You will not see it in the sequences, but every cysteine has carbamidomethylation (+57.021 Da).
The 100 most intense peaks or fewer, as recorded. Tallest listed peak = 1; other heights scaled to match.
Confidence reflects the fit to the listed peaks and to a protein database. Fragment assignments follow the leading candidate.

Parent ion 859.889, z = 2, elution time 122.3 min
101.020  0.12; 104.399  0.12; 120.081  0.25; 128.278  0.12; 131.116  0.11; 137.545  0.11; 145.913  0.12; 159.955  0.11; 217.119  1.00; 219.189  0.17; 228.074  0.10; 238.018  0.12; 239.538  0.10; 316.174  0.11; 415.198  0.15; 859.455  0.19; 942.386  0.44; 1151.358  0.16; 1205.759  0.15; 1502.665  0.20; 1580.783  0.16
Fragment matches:
- y2, 217.119
- b8, 942.386
- b13, 1502.665
- F immonium, 120.081
Top hit: FGHNEIDEPSFTQPT
Assignment confidence: 0.60
Measured neutral mass: 1717.763 Da

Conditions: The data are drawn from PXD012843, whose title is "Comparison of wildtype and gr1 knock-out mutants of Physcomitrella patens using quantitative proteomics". Sample origin: Physcomitrium patens. Protease: trypsin. Which instrument and fragmentation? Q Exactive and HCD.